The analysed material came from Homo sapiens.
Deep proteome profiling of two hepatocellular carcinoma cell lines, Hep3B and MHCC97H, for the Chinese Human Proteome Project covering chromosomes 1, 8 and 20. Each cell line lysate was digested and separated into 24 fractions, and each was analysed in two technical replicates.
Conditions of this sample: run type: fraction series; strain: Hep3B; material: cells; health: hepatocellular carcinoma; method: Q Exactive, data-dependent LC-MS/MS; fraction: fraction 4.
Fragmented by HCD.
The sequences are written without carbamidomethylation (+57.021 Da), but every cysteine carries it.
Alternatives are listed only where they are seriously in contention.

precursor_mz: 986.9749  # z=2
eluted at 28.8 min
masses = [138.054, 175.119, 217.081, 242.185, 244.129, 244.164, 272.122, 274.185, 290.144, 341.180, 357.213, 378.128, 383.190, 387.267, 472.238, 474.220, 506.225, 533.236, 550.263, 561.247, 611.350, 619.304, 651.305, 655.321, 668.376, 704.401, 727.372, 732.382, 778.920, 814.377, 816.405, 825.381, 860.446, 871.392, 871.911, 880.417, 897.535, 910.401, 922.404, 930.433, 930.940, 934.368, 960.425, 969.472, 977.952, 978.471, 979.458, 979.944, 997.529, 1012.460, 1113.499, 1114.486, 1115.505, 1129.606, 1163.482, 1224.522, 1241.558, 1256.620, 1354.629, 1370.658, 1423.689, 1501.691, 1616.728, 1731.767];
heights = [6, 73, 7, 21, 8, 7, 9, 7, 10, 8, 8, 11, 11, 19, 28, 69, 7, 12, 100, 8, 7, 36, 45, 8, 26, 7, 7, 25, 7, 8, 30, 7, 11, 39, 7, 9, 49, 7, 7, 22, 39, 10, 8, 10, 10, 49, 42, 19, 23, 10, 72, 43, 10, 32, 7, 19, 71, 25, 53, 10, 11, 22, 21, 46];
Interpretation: IKDDFLQQNGYTPYDR
Assignment confidence: almost certain, 99%
PTMs: none
Formula: C88H129N23O29
Theoretical neutral mass: 1971.9327 Da
From protein: V-type proton ATPase catalytic subunit A (ATP6V1A, P38606)
Protein's organism: Homo sapiens
Residues whose order the peaks leave open: Q8-N9, P13-Y14
Assignments: 175.119 = y1; 242.185 = b2; 244.129 = internal KD; 290.144 = y2; 357.213 = b3; 378.128 = internal DDF; 472.238 = b4; 506.225 = internal KDDF; 533.236 = y4-17; 550.263 = y4; 619.304 = b5; 651.305 = y5; 732.382 = b6; 814.377 = y6; 860.446 = b7; 871.392 = y7; 930.433 = y15^2+; 930.940 = y15^2+ iso1; 977.952 = parent-18^2+; 978.471 = parent-17^2+; 1113.499 = y9; 1224.522 = y10-17; 1241.558 = y10; 1354.629 = y11; 1423.689 = b12; 1501.691 = y12; 1616.728 = y13; 1731.767 = y14